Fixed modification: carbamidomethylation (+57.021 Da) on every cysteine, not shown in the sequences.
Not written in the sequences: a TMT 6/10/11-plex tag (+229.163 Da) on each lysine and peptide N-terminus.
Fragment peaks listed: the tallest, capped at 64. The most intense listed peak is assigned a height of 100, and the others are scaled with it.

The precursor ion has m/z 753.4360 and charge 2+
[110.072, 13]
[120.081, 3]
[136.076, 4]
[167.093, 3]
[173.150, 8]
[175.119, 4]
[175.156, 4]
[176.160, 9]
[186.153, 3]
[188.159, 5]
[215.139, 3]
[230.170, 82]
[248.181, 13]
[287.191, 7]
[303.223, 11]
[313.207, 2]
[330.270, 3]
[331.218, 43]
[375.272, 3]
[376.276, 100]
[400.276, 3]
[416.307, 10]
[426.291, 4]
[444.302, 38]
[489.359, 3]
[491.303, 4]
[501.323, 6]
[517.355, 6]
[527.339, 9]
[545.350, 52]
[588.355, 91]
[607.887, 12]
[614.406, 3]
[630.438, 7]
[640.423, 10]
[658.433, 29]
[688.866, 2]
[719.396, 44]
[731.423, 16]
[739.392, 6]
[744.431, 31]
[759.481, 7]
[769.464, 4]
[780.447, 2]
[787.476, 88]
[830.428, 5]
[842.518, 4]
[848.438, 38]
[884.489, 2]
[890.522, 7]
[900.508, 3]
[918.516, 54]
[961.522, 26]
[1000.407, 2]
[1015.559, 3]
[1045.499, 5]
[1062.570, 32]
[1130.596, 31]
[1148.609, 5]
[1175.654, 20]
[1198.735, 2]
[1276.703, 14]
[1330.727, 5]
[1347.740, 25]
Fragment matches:
ion	m/z
y1+	376.276
y2+	491.303
y3+	588.355
y4+	719.396
y5+	848.438
y6+	961.522
y7+	1062.570
y8+	1175.654
b1+	331.218
b2+	444.302
b3+	545.350
b4+	658.433
b5+	787.476
b6+	918.516
b8+	1130.596
y5-H2O+	830.428
b2-H2O+	426.291
b3-H2O+	527.339
b4-H2O+	640.423
b5-H2O+	769.464
b6-H2O+	900.508
a1+	303.223
a2+	416.307
a3+	517.355
a4+	630.438
a5+	759.481
a6+	890.522
parent-H2O++	744.431
int. LT	215.139
intact tag	230.170
Rank 1: TLTIEMPDK (99%)
Formula: C61[13C]8H118N12[15N]2O20S | Error: -0.1 ppm | Share of listed intensity explained: 81% | Residues whose order the peaks leave open: none

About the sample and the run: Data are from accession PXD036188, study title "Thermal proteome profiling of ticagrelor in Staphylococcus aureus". Sample source (organism): Staphylococcus aureus. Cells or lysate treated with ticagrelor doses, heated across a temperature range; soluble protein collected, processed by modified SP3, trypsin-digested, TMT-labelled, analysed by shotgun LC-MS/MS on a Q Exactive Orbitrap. Experimental condition: tmt mix: ticagrelor doses and temperatures (2D thermal proteome profiling). Protease: trypsin. Instrument for these spectra: Q Exactive.